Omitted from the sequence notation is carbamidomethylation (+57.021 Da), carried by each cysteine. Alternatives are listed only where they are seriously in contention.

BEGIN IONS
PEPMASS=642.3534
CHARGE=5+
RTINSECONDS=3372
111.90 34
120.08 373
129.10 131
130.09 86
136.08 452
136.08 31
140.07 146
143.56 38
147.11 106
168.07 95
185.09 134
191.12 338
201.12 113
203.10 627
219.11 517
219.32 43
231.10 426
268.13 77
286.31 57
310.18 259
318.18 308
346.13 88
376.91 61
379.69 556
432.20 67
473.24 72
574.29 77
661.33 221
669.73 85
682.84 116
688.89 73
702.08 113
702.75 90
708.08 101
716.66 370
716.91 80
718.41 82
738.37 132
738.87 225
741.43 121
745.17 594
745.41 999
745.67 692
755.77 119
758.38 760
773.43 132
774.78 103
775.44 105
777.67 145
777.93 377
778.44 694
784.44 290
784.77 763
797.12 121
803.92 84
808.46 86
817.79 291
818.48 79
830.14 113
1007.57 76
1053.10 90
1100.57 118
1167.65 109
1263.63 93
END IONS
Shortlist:
1. TEDIITAIRHLRERGLEFLSVPSTYYK: 0.90
Modifications: none
Formula: C145H231N39O43
Share of listed intensity explained: 33%
Backbone bonds with an ion: 9 of 26
Observed mass: 3206.731 Da
Stretches of unproven order: T1-E2, I4-S20
Marked peaks: [(147.11, "y1"), (310.18, "y2"), (473.24, "y3"), (574.29, "y4"), (661.33, "y5"), (758.38, "y6"), (379.69, "y6^2"), (231.10, "b2"), (346.13, "b3"), (784.44, "b20^3"), (129.10, "y1-H2O"), (130.09, "y1-NH3"), (1167.65, "b20-NH3^2"), (203.10, "a2"), (120.08, "imm. F"), (136.08, "imm. Y")]

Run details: In terms of species, the sample is from Homo sapiens. Peptides were generated by digestion with trypsin. Method used for fragmentation: HCD.